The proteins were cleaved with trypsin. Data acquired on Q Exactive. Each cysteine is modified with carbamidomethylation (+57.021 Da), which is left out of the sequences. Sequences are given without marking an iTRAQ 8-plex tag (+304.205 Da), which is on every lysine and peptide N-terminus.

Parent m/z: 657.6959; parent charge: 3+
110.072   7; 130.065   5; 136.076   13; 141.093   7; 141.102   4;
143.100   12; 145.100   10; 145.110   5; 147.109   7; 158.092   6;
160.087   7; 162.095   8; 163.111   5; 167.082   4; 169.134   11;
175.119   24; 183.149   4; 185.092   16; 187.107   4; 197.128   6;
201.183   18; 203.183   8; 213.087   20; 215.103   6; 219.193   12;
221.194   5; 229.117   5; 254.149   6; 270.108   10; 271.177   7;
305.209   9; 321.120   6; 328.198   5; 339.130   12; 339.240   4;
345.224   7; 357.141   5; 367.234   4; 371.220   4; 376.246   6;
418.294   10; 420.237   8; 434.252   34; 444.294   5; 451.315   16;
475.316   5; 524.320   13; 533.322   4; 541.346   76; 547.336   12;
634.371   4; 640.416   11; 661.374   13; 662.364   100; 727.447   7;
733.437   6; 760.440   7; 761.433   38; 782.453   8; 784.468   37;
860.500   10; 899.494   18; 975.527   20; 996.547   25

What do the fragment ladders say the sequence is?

A precursor at m/z 657.6959 with charge 3+ means a neutral mass of 1970.066 Da.

The y series is read from the C-terminus and starts from water plus a proton (19.018):
y1 175.119: +156.101 = R
y3 345.224: +170.105 = a gap that could be A + V, or G + L/I
y4 444.294: +99.070 = V
y5 541.346: +97.052 = P
y6 640.416: +99.070 = V
y7 727.447: +87.031 = S
y8 784.468: +57.021 = G
y9 899.494: +115.026 = D
y10 996.547: +97.053 = P
Step from the final y ion to the whole peptide (MH+): 974.53 = an open gap

In the b series, reading runs from the N-terminus and begins at a proton (1.007):
b1 434.252: +433.245 = E with the terminal +304.21
b2 547.336: +113.084 = L/I
b3 662.364: +115.028 = D
b4 761.433: +99.069 = V
b5 860.500: +99.067 = V
b6 975.527: +115.027 = D

The steps fix ELDVVDPDGSVPV<170.105>R, where a mass stands for residues that they leave open. L stands for leucine or isoleucine, which have the same mass.

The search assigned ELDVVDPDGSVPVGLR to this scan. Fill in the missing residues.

170.105: GL, 170.106 by calculation
The whole peptide comes to 1970.063 Da, against 1970.066 measured.

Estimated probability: 0.99
Labelled peaks: {"158.092": "y1-NH3", "169.134": "VP-CO internal", "175.119": "y1", "185.092": "DP-CO internal", "187.107": "SV internal", "197.128": "VP internal", "213.087": "DP internal", "215.103": "DV internal", "229.117": "LD internal", "254.149": "PVG internal", "270.108": "PDG internal", "271.177": "y5^2", "328.198": "y3-NH3", "345.224": "y3", "357.141": "PDGS internal", "367.234": "PVGL internal", "434.252": "b1", "444.294": "y4", "524.320": "y5-NH3", "541.346": "y5", "547.336": "b2", "634.371": "a3", "640.416": "y6", "662.364": "b3", "727.447": "y7", "733.437": "a4", "761.433": "b4", "784.468": "y8", "860.500": "b5", "899.494": "y9", "975.527": "b6", "996.547": "y10"}